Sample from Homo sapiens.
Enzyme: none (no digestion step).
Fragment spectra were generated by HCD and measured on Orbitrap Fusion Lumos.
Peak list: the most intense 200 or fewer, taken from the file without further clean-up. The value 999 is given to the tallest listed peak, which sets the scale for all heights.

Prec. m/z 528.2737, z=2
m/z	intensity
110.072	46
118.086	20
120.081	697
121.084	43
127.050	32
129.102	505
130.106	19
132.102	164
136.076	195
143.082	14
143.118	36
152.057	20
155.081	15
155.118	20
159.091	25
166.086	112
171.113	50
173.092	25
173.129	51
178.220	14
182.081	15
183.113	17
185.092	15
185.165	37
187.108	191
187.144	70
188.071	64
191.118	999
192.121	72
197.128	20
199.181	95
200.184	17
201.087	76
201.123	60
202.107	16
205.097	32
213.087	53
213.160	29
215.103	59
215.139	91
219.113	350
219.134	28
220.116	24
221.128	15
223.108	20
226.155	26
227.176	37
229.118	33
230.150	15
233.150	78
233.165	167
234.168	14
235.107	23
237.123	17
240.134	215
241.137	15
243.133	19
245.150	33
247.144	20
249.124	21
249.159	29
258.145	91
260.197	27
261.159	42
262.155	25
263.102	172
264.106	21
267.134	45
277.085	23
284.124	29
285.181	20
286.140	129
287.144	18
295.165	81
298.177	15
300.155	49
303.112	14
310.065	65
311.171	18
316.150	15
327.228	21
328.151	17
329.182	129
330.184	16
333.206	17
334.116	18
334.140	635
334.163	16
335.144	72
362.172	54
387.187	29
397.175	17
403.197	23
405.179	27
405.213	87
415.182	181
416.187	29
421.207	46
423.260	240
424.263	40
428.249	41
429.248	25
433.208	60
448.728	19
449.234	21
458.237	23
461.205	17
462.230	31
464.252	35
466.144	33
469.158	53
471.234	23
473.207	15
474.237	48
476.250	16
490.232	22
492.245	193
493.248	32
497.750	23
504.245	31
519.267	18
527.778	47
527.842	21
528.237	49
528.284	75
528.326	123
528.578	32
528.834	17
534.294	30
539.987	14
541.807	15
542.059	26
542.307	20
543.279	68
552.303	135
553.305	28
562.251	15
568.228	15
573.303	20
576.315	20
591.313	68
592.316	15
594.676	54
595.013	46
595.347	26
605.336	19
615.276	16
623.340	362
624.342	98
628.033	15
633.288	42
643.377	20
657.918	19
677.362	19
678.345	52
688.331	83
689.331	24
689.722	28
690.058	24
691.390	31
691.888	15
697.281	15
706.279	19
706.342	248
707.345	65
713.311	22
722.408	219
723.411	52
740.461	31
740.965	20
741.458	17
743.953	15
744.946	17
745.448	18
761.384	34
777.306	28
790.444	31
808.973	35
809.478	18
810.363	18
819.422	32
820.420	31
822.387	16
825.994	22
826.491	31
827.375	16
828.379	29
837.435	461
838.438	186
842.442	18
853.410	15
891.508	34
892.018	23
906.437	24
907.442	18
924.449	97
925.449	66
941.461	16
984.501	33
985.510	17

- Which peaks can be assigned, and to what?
    120.081 F immonium
  121.084 F immonium M+1
  132.102 y1
  136.076 Y immonium
  143.118 internal-VA-28
  171.113 internal-VA
  173.092 internal-AE-28
  187.108 internal-DV-28
  191.118 a2
  192.121 a2 M+1
  201.087 internal-AE
  215.103 internal-DV
  219.113 b2
  220.116 b2 M+1
  230.150 internal-EK-28
  235.107 internal-FD-28
  240.134 internal-EK-18
  241.137 internal-EK-18 M+1
  258.145 internal-EK
  263.102 internal-FD
  264.106 internal-FD M+1
  286.140 internal-DVA
  287.144 internal-DVA M+1
  295.165 y2
  300.155 internal-VAE
  311.171 internal-AEK-18
  329.182 internal-AEK
  330.184 internal-AEK M+1
  334.140 b3
  335.144 b3 M+1
  362.172 internal-FDV
  403.197 internal-EKY-18
  405.213 a4
  415.182 internal-DVAE
  416.187 internal-DVAE M+1
  421.207 internal-EKY
  423.260 y3
  424.263 y3 M+1
  428.249 internal-VAEK
  433.208 b4
  476.250 a5
  492.245 internal-AEKY
  493.248 internal-AEKY M+1
  504.245 b5
  519.267 precursor-18^2+
  534.294 y4-18
  552.303 y4
  553.305 y4 M+1
  605.336 y5-18
  615.276 b6-18
  623.340 y5
  624.342 y5 M+1
  633.288 b6
  722.408 y6
  723.411 y6 M+1
  761.384 b7
  819.422 y7-18
  820.420 y7-18 M+1
  837.435 y7
  838.438 y7 M+1
  906.437 b8-18
  907.442 b8-18 M+1
  924.449 b8
  925.449 b8 M+1
  984.501 y8
  985.510 y8 M+1

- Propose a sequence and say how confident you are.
  AFDVAEKYL
Probability: 99%

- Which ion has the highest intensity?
  The ion a2 accounts for m/z 191.118: the first 2 residues (AF), charge 1+, minus CO.

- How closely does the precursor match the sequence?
  Calculation gives m/z 528.2740, hence an error of -0.6 ppm.

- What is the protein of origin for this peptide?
  Alpha-actinin-1 (ACTN1, P12814), residues 208 to 216.

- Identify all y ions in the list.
  y1, y2, y3, y4, y5, y6, y7 and y8.